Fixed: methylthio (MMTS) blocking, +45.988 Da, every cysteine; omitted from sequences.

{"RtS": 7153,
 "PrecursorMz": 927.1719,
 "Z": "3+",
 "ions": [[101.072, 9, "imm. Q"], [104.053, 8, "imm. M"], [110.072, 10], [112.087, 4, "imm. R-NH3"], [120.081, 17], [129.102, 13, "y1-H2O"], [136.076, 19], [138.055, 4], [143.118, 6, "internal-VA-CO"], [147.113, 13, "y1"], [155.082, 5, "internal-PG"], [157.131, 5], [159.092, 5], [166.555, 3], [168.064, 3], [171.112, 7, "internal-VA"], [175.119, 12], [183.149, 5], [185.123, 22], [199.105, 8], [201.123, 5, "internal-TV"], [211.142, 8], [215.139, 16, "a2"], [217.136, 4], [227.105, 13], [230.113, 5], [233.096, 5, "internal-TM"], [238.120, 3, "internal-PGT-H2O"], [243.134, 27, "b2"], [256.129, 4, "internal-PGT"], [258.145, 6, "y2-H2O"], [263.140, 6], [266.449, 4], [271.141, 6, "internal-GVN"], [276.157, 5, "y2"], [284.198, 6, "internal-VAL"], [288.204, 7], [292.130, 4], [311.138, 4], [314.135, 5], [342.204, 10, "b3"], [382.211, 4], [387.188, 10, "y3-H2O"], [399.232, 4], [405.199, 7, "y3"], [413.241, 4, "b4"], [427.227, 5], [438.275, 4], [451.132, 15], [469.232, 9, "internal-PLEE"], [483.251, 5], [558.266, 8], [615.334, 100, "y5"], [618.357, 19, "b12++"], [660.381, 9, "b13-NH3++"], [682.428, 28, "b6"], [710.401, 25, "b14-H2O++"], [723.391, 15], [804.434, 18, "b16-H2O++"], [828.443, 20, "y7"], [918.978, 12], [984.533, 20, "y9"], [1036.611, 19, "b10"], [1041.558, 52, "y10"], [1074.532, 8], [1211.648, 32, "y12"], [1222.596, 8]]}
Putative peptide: IEVALRPGTVQATTMGIGGVNVPLEEK (confident, 99%)
Mods: none | Calculated mass: 2778.4950 Da | Error: -0.4 ppm | Cleavages seen: 14 of 26 | Source protein: CB1 cannabinoid receptor-interacting protein 1 (CNRIP1, E1BU35) | Protein positions: 48-74 | Organism: Gallus gallus | Measured neutral mass: 2778.494 Da | Order not shown by the fragments: I1-E2, L5-R6, P7-V10, Q11-A12, T13-M15, G16-I17, G19-V20, N21-V22, P23-L24

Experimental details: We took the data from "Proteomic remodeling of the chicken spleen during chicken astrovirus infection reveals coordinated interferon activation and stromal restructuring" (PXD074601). Organism: Gallus gallus. Recorded for this sample: strain: specific-pathogen-free White Leghorn; material: spleen; time: 4 days post-infection. Peptides were produced with trypsin as the protease. Which instrument? Q Exactive.